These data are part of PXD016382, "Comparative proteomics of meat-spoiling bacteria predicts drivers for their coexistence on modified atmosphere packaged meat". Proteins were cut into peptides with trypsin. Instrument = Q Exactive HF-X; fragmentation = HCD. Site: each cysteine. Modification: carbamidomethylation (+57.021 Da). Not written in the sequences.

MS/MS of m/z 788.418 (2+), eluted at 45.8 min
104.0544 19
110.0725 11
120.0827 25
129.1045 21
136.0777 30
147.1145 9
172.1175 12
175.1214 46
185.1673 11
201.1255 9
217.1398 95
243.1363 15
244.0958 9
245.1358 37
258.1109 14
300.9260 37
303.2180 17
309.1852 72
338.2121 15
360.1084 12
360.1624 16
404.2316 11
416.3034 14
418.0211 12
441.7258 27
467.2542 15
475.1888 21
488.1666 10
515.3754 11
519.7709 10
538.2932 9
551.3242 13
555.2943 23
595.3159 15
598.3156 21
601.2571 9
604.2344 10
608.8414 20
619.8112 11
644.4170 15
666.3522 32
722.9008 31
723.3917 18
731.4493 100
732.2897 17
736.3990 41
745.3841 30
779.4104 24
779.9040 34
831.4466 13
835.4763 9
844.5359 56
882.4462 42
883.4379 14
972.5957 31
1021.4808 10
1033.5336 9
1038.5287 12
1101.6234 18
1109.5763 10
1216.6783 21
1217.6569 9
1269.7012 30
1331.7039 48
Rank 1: MLDDEQISEVIKR
Reliability: confident, 99%
Lower-ranked matches: n/a
Modifications: none; Calculated mass: 1574.7974 Da
Ions assigned:
| m/z | ion |
|---|---|
| 104.05 | M immonium |
| 175.12 | y1+ |
| 201.13 | internal IS |
| 217.14 | a2+ |
| 245.14 | b2+ |
| 258.11 | internal EQ |
| 303.22 | y2+ |
| 360.11 | internal DDE |
| 360.16 | b3+ |
| 416.30 | y3+ |
| 475.19 | b4+ |
| 488.17 | internal DDEQ |
| 515.38 | y4+ |
| 551.32 | y9++ |
| 604.23 | b5+ |
| 608.84 | y10++ |
| 644.42 | y5+ |
| 666.35 | y11++ |
| 722.90 | y12++ |
| 731.45 | y6+ |
| 732.29 | b6+ |
| 779.41 | precursor-H2O++ |
| 779.90 | precursor-NH3++ |
| 844.54 | y7+ |
| 972.60 | y8+ |
| 1216.68 | y10+ |
| 1331.70 | y11+ |